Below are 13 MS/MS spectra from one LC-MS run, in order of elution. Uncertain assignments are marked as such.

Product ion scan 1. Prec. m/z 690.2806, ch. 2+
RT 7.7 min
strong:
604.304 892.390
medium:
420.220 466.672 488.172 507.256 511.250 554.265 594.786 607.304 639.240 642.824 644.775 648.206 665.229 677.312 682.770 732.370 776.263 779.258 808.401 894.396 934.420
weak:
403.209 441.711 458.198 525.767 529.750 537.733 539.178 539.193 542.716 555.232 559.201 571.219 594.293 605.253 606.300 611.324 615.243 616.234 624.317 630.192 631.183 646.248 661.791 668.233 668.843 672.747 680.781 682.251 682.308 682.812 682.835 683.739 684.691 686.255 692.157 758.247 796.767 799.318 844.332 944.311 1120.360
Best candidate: C[Pyro-carbamidomethyl]ESKC[Carbamidomethyl]QPSC[Carbamidomethyl]LK
Probability: 75%
Next best: none
Assignments: 420.220 = y3, 488.172 = b4, 507.256 = y4, 554.265 = y9++, 604.304 = y5, 630.192 = b5-H2O, 631.183 = b5-NH3, 648.206 = b5, 732.370 = y6, 758.247 = b6-H2O, 776.263 = b6, 892.390 = y7, 1120.360 = b9

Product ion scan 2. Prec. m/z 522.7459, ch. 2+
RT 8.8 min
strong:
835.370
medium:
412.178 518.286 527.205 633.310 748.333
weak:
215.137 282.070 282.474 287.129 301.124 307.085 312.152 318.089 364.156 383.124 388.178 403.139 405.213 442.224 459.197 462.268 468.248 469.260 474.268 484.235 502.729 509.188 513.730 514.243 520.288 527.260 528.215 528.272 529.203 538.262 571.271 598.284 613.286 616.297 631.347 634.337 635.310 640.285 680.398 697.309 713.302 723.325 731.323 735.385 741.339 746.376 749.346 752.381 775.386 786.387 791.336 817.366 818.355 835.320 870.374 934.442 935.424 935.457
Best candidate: none found

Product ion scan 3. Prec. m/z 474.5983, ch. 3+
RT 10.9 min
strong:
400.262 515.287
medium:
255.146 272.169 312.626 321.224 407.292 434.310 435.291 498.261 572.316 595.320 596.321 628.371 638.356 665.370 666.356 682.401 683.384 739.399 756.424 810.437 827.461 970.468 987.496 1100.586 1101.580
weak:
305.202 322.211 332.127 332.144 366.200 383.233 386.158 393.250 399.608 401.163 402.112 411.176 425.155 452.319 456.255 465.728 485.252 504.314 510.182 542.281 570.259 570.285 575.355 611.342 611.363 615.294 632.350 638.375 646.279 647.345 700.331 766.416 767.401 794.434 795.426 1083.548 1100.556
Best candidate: unassigned

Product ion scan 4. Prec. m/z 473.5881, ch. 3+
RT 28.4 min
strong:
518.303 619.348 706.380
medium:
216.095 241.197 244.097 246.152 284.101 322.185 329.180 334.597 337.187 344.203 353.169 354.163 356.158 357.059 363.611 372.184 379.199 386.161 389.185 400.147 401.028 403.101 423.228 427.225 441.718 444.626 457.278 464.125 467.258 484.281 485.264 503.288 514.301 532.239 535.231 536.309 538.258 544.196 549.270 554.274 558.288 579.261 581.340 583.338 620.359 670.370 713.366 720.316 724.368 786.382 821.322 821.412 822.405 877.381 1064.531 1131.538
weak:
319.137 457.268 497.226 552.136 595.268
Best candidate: IKNEIDST[Dehydrated]LTFR
Probability: 85%
Next best: none
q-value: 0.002
Assignments: 322.185 = y2, 372.184 = KNE internal, 423.228 = y3, 457.268 = a4, 467.258 = b4-H2O, 485.264 = b4, 518.303 = y4-H2O, 536.309 = y4, 619.348 = y5, 706.380 = y6, 713.366 = b6, 821.412 = y7

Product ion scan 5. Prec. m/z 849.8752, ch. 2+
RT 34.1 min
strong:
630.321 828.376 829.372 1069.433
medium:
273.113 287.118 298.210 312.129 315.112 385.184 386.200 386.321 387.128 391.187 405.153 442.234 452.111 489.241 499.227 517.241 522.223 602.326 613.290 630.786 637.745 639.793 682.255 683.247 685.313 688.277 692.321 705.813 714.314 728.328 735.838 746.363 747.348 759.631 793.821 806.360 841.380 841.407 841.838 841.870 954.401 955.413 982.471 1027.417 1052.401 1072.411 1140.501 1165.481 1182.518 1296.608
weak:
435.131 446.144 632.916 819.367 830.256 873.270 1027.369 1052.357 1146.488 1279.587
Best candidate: ANSMLLDTK[Carbamyl]C[Carbamidomethyl]MDTR
Probability: 40%
Next best: none
Assignments: 273.113 = b3, 387.128 = b4-NH3, 391.187 = y3, 489.241 = a5, 499.227 = b5-H2O, 517.241 = b5, 522.223 = y4, 602.326 = a6, 613.290 = b6-NH3, 630.321 = b6, 639.793 = y10-NH3++, 682.255 = y5, 728.328 = b7-NH3, 828.376 = b8-H2O, 829.372 = b8-NH3, 841.380 = precursor-NH3++, 954.401 = y7, 1052.401 = y8-NH3, 1069.433 = y8, 1165.481 = y9-NH3, 1182.518 = y9

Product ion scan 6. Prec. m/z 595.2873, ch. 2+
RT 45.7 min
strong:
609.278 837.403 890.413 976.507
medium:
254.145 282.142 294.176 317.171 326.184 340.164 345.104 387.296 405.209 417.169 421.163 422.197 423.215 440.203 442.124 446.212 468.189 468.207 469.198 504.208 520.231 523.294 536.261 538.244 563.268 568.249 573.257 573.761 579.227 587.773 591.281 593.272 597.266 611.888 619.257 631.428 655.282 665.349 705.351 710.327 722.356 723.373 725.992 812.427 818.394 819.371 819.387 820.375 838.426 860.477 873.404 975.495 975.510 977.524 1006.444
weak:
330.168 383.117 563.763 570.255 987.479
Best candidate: ADIAN[Ammonia-loss]LADEFK
Probability: 75%
Next best: none
Assignments: 282.142 = b3-H2O, 294.176 = y2, 405.209 = y3-H2O, 423.215 = y3, 468.207 = b5, 520.231 = y4-H2O, 538.244 = y4, 563.268 = b6-H2O, 591.281 = y5-H2O, 609.278 = y5, 705.351 = y6-NH3, 722.356 = y6, 819.387 = y7, 873.404 = y8-NH3, 890.413 = y8

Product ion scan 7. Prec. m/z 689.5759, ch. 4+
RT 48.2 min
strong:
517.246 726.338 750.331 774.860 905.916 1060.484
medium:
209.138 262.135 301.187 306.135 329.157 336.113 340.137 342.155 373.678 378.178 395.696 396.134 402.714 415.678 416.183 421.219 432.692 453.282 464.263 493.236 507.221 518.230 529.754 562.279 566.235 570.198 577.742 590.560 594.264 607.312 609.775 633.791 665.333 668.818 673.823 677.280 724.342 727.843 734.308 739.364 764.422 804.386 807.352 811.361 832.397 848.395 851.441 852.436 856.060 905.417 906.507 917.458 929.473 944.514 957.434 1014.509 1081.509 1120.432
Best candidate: NGPVHGMGPVGGFPN[Deamidated]AGGHYIYLEADK
Probability: 85%
Next best: none
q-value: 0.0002
Assignments: 262.135 = y2, 415.678 = b9-NH3++, 493.236 = b11-H2O++, 562.279 = b6, 668.818 = y12++, 726.338 = y13++, 750.331 = b8, 774.860 = y14++, 848.395 = y15++, 851.441 = y7, 905.417 = y17++, 1014.509 = y8, 1060.484 = b12

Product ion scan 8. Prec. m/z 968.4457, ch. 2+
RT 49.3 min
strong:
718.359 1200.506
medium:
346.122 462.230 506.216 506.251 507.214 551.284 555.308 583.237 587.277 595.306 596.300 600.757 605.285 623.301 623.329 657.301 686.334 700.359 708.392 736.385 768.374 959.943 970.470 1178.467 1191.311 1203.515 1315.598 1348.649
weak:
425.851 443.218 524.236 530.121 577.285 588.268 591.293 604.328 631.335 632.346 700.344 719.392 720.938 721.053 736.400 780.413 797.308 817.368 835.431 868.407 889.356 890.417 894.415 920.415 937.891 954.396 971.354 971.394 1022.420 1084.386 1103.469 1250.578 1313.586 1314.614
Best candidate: YSVSSVLPGC[Carbamidomethyl]AEPWNNR
Probability: 85%
Next best: none
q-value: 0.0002
Assignments: 506.216 = b5-H2O, 524.236 = b5, 595.306 = a6, 600.757 = y10++, 605.285 = b6-H2O, 623.301 = b6, 657.301 = y11++, 686.334 = y5, 708.392 = a7, 736.385 = b7, 868.407 = y7-H2O, 959.943 = precursor-NH3++, 1103.469 = y9, 1200.506 = y10, 1250.578 = b12, 1313.586 = y11

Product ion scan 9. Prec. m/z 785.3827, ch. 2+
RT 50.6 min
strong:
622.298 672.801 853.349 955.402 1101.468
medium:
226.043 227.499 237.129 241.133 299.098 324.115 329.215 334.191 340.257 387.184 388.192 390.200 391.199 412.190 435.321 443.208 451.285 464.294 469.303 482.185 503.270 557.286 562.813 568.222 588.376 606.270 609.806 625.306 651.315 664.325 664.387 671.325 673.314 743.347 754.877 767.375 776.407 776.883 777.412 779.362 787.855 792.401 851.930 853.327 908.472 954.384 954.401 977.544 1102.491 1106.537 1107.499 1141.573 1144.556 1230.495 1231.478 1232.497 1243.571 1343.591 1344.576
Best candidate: LLLEFTDT[Dehydrated]SYEEK
Probability: 20%
Next best: LLLEFTDTSYE[Dehydrated]EK, probability 20%; LLLEFTDTSYEE[Dehydrated]K, probability 20%; LLLEFTDTS[Dehydrated]YEEK, probability 15%
Assignments for the first candidate: 340.257 = b3, 387.184 = y3-H2O, 390.200 = LEF internal, 451.285 = b4-H2O, 469.303 = b4, 776.883 = precursor-NH3++, 853.349 = y7, 954.401 = y8, 1101.468 = y9, 1230.495 = y10, 1343.591 = y11

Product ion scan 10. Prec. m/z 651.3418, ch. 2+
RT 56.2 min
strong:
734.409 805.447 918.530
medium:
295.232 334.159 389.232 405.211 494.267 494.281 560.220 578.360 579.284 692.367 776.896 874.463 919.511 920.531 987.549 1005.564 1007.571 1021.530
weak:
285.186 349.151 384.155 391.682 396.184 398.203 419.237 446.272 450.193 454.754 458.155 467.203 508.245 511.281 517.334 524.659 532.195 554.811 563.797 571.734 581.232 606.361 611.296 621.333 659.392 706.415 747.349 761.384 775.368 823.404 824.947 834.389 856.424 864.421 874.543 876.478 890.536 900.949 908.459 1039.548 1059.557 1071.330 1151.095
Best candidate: LLIEHQAISFM
Probability: 98%
Next best: none
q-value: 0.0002
Assignments: 384.155 = y3, 494.281 = b9-H2O++, 508.245 = IEHQ internal, 578.360 = a5, 606.361 = b5, 706.415 = a6, 734.409 = b6, 805.447 = b7, 890.536 = a8, 918.530 = b8, 987.549 = b9-H2O, 1005.564 = b9

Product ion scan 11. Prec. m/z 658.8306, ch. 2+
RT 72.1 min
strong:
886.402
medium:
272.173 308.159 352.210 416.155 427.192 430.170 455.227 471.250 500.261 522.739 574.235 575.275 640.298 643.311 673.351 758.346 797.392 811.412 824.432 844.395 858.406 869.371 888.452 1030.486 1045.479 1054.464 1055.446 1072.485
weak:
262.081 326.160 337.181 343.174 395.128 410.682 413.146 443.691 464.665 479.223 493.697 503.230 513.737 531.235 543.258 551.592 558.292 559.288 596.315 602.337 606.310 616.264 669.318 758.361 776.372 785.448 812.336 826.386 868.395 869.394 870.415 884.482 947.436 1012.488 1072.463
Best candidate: [Carbamyl]-KTC[Carbamidomethyl]PIDQWIL
Probability: 45%
Next best: K[Carbamyl]TC[Carbamidomethyl]PIDQWIL, probability 40%
Assignments for the first candidate: 416.155 = b3-NH3, 430.170 = DQW internal, 758.346 = b6, 858.406 = a7, 868.395 = b7-H2O, 869.371 = b7-NH3, 869.394 = b7-H2O 13C, 884.482 = y7, 886.402 = b7, 1054.464 = b8-H2O, 1055.446 = b8-NH3, 1072.485 = b8

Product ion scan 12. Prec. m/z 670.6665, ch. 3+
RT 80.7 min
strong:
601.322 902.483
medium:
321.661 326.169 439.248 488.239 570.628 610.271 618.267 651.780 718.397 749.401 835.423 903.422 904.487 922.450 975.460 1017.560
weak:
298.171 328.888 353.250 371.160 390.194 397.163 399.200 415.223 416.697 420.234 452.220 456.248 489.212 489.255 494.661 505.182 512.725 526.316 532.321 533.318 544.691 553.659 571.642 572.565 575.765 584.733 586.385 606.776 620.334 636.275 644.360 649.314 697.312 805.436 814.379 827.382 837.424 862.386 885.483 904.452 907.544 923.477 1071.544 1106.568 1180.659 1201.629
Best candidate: LFGASC[Carbamidomethyl]PVAALSSFLTPDR as its M+1 isotope
Probability: 90%
Next best: none
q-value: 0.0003
Assignments: 488.239 = y4, 601.322 = y5, 618.267 = b6-H2O, 636.275 = b6, 814.379 = b8-H2O, 835.423 = y7, 903.422 = b9, 922.450 = y8, 1106.568 = y10

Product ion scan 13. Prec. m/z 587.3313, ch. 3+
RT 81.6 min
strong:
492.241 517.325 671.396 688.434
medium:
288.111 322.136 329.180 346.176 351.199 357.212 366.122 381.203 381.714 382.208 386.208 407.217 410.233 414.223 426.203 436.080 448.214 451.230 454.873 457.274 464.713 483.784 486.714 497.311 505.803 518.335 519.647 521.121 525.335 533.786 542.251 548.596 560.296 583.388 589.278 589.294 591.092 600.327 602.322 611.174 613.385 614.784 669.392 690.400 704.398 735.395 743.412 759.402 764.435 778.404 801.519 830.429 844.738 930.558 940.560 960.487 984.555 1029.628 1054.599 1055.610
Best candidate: YSLQPVAAELK[Carbamyl]SLLGK
Probability: 40%
Next best: none
Assignments: 329.180 = SLQ internal, 346.176 = b3-H2O, 457.274 = y8-NH3++, 492.241 = b4, 517.325 = y5, 589.294 = b5, 671.396 = y6-NH3, 688.434 = y6, 690.400 = y13-NH3++, 759.402 = b7, 801.519 = y7, 830.429 = b8, 930.558 = y8, 984.555 = y9-NH3, 1054.599 = y10-H2O, 1055.610 = y10-NH3

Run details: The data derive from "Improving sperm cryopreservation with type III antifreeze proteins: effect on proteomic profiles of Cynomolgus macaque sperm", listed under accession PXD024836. Conditions of this sample: organism: Macaca fascicularis; material: sperm. Protease: trypsin. Acquired on timsTOF Pro.